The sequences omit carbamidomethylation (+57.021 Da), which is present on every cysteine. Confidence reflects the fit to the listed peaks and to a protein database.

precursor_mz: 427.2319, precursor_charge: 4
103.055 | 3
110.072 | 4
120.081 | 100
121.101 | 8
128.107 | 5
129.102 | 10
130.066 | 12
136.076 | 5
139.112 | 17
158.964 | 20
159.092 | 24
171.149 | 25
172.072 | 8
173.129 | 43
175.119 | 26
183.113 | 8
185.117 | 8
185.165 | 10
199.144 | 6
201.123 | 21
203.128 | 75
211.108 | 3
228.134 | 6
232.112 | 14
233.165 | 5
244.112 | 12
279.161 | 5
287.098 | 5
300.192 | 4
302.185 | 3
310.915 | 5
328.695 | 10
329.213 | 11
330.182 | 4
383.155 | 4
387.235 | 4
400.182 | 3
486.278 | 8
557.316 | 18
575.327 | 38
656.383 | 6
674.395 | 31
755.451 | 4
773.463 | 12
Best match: LNGDWFSIVVASNKR (strong)
Formula: C77H120N22O22; Calculated mass: 1704.8948 Da
Explained peaks:
- y1, 175.119
- y5, 575.327
- y6, 674.395
- y7, 773.463
- y7(2+), 387.235
- b2, 228.134
- b4, 400.182
- y4-H2O, 486.278
- y5-H2O, 557.316
- y5-H2O(2+), 279.161
- y6-H2O, 656.383
- y6-H2O(2+), 328.695
- y7-H2O, 755.451
- b2-NH3, 211.108
- b4-NH3, 383.155
- internal-VV-CO, 171.149
- internal-NG, 172.072
- internal-SI-CO, 173.129
- internal-SI-H2O, 183.113
- internal-VV, 199.144
- internal-SI, 201.123
- internal-NGD, 287.098
- internal-SIV, 300.192
- imm F, 120.081
- imm W, 159.092

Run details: Organism(s): Rattus norvegicus. Conditions of this sample: method: nanoLC-MS/MS, data-dependent acquisition, label-free. Digestion of the proteins employed trypsin.